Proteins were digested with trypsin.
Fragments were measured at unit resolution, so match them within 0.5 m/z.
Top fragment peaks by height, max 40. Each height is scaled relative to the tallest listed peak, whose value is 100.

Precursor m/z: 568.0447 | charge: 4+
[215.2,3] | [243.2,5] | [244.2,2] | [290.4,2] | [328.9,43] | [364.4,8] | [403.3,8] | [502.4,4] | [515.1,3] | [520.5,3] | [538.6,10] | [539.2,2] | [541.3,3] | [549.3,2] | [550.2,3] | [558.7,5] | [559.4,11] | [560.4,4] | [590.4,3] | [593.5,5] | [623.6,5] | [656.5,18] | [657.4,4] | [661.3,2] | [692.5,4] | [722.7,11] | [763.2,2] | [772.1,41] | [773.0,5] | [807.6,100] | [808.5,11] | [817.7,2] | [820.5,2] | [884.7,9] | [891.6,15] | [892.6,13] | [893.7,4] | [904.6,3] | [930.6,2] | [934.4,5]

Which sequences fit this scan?
* GDIDTQHSHPLEIVAPGVIDR, probability 99%

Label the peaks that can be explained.
mz,ion
807.6,b15++
328.9,y6++
772.1,b14++
656.5,y6+
559.4,y5+
722.7,b13++
538.6,b15+++
884.7,y16++ or b17++
364.4,y7++
403.3,y3+
657.4,y6+ M+1
560.4,y5+ M+1
820.5,y15++

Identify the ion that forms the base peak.
The peak at m/z 807.6 is the ion b15++, which here means the first 15 residues (GDIDTQHSHPLEIVA), charge 2+.

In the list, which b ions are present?
b13, b14 and b15.

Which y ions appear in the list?
y3, y5, y6, y7 and y15.